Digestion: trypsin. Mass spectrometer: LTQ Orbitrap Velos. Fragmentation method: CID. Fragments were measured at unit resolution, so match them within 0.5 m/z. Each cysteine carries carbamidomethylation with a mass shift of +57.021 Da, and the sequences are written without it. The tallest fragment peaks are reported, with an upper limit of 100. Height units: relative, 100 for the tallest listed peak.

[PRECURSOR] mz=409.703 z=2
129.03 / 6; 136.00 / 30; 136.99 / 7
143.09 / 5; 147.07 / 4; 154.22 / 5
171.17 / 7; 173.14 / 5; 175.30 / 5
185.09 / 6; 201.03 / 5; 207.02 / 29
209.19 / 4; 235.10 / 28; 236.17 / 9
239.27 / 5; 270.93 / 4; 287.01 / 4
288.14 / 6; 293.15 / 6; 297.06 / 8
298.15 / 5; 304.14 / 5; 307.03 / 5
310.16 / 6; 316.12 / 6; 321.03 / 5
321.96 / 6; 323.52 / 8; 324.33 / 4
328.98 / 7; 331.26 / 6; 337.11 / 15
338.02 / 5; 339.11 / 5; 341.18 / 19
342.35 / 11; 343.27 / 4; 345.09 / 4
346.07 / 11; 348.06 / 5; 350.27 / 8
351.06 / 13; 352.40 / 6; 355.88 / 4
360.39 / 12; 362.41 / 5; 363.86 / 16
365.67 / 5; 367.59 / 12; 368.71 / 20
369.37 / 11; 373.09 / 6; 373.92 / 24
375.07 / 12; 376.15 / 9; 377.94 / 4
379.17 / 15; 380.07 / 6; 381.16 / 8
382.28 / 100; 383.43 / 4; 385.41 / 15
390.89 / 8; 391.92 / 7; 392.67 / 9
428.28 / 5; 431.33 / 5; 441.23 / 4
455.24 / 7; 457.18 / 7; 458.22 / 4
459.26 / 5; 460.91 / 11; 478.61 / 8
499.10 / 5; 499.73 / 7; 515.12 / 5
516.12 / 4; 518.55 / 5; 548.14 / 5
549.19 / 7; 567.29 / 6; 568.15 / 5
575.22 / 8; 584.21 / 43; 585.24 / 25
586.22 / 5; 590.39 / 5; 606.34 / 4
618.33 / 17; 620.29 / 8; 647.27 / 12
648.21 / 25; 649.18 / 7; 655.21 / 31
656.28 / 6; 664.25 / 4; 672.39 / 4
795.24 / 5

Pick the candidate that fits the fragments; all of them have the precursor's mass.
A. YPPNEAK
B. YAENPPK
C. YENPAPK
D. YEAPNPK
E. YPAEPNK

(B)

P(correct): 98%
What each peak is: 147.07 [y1], 207.02 [a2], 235.10 [b2], 341.18 [y3], 346.07 [b3-H2O], 363.86 [b3], 455.24 [y4], 575.22 [b5], 584.21 [y5], 655.21 [y6], 656.28 [y6 13C]